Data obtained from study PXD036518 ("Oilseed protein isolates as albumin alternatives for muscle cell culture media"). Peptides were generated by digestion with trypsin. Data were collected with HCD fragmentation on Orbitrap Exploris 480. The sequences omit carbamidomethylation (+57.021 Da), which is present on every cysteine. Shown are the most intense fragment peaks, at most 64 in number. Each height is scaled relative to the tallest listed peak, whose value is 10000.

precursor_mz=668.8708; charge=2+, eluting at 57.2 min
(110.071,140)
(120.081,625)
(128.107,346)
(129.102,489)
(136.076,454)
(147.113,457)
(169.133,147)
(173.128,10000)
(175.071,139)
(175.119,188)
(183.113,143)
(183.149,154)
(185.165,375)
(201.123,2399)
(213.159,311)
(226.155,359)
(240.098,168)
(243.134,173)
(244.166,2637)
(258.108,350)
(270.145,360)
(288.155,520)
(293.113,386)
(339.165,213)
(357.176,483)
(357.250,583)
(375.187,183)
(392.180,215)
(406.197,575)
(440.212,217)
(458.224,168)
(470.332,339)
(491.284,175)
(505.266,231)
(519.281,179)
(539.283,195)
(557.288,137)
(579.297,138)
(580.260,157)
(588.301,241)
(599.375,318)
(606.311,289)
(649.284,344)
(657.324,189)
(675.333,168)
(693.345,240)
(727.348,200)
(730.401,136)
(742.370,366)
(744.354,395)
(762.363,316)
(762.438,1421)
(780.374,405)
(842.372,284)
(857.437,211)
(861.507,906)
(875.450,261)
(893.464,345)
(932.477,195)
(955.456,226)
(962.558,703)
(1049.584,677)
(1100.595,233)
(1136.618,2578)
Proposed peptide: SISSTVYELLPK (prob. 99%)
Modifications: none; Molecular formula: C61H101N13O20; Calculated monoisotopic mass: 1335.7286 Da; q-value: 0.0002; Specificity: one end was not made by the enzyme; Stretches of unproven order: S1-I2
Fragment matches: 129.102 (y1-H2O) | 136.076 (immonium Y) | 147.113 (y1) | 173.128 (a2) | 175.071 (SS internal) | 183.113 (b2-H2O) | 201.123 (b2) | 226.155 (y2-H2O) | 243.134 (EL internal) | 244.166 (y2) | 270.145 (b3-H2O) | 288.155 (b3) | 293.113 (YE internal) | 357.176 (b4-H2O) | 357.250 (y3) | 375.187 (b4) | 392.180 (VYE internal) | 406.197 (YEL internal) | 458.224 (b5-H2O) | 470.332 (y4) | 505.266 (VYEL internal) | 519.281 (YELL internal) | 557.288 (b6-H2O) | 599.375 (y5) | 762.438 (y6) | 861.507 (y7) | 962.558 (y8) | 1049.584 (y9) | 1136.618 (y10)